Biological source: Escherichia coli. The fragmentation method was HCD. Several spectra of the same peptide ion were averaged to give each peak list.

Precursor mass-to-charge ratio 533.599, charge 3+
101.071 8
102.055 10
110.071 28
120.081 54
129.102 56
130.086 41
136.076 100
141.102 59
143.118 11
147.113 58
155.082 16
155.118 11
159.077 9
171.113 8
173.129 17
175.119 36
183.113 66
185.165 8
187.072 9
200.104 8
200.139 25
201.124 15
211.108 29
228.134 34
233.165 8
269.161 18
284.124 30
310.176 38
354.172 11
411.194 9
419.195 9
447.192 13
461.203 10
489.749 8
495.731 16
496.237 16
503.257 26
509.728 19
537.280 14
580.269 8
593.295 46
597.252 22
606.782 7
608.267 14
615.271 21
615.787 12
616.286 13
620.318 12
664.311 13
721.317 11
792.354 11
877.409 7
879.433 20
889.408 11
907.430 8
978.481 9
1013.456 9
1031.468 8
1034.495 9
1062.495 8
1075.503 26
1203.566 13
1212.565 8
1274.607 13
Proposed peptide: INPAGAPTYVPGEYK with a sodium ion in place of a proton (+21.982 Da); the site is not settled (almost certain, 99%)
Protein: Trigger factor (tig, P0A850)
Protein positions: 84-98
Organism: Escherichia coli
Marked peaks: imm Y at 136.076 | y1 at 147.113 | y1-H2O at 129.102 | y1-NH3 at 130.086 | y2 at 310.176 | b2 at 228.134 | b2-NH3 at 211.108 | y9 at 1075.503 | a2 at 200.139 | y5 at 615.271 | y11 at 1203.566 | y12 at 1274.607 | y3 at 461.203 | int(AGA) at 200.104 | y7 at 877.409